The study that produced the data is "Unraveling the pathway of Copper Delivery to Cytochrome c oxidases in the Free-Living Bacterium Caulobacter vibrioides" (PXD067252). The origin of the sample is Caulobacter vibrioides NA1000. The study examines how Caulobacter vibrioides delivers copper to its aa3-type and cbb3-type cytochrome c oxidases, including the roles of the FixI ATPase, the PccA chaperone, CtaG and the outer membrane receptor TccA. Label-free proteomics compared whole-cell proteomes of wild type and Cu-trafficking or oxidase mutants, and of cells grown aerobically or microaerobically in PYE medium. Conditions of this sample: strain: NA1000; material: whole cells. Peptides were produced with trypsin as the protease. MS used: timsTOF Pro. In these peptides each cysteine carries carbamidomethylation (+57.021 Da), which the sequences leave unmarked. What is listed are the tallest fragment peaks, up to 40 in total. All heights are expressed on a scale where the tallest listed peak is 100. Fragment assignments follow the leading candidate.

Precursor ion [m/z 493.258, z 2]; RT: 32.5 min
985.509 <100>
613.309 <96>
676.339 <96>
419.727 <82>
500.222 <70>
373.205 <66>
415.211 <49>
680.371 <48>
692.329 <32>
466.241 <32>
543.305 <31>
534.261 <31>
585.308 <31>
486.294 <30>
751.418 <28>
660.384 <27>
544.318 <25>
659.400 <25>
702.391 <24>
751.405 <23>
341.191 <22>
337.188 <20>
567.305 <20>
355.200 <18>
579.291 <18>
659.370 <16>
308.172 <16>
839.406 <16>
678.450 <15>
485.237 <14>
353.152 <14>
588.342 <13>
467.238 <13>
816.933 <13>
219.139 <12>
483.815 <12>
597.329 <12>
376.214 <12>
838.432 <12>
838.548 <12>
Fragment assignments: 373.205 (y3), 486.294 (y4), 543.305 (y5), 680.371 (y6), 751.405 (y7), 376.214 (y7(2+)), 838.432 (y8), 419.727 (y8(2+)), 500.222 (b5), 613.309 (b6), 839.406 (b8), 355.200 (y3-H2O), 985.509 (precursor), 308.172 (internal HGL)
First choice: FSAHGLPEK
ID confidence: near certain
Modified residues: none | Theoretical neutral mass: 984.5029 Da | Backbone bonds with an ion: 7 of 8 | Protein match: Ferrochelatase (hemH, B8GW40) | Observed mass: 984.501 Da | Cleavage: one end was not made by the enzyme | Residues whose order the peaks leave open: P7-E8